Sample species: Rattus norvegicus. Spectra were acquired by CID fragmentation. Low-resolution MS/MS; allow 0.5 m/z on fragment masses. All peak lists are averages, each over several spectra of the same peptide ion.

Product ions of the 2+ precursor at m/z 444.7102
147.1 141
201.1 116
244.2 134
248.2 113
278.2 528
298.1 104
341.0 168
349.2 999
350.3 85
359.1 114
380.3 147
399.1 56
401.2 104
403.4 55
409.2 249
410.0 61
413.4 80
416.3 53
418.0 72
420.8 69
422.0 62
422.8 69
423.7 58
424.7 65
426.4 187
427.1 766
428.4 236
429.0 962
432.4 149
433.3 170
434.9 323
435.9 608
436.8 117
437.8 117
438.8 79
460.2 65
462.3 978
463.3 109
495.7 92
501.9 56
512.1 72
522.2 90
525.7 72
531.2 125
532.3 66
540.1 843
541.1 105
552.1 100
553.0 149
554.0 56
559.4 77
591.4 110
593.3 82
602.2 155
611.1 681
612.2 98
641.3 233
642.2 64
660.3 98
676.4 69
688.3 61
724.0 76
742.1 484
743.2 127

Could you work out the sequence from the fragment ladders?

The precursor sits at m/z 444.7102 with charge 2+, so the neutral mass is 887.406 Da.

Start at 19.018 (water plus a proton) and follow the y series from the C-terminus:
y1 147.1: +128.1 = K/Q
y2 278.2: +131.1 = M
y3 349.2: +71.0 = A
y4 462.3: +113.1 = L/I
y5 591.4: +129.1 = E
Subtract the last y ion from the whole peptide (MH+): 297.0 = a gap that this step does not resolve

b-ion series, N-terminus onward, starting at 1.007 (a proton):
b(n) 298.1: +297.1 = a gap that this step does not resolve
b(n) 427.1: +129.0 = E
b(n) 540.1: +113.0 = L/I
b(n) 611.1: +71.0 = A
b(n) 742.1: +131.0 = M
Mass difference, last b ion to MH+ minus H2O: 128.3 = K/Q

Putting the steps together: <gap 297.1>ELAM(K/Q). This is not a full sequence. Read L as L or I.

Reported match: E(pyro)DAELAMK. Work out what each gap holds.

297.1: E(pyro)DA, 297.096 by calculation
Whole peptide: calculated 887.406 Da, measured 887.406.

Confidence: 0.99
Matched peaks:
- y1, 147.1
- y2, 278.2
- y3, 349.2
- y4, 462.3
- y5, 591.4
- b3, 298.1
- b4, 427.1
- b5, 540.1
- b6, 611.1
- b7, 742.1
- b4-18, 409.2
- b5-18, 522.2
- b6-18, 593.3
- a4, 399.1
- parent-18(2+), 435.9
- y3 M+1, 350.3
- y4 M+1, 463.3
- b5 M+1, 541.1
- b6 M+1, 612.2
- b7 M+1, 743.2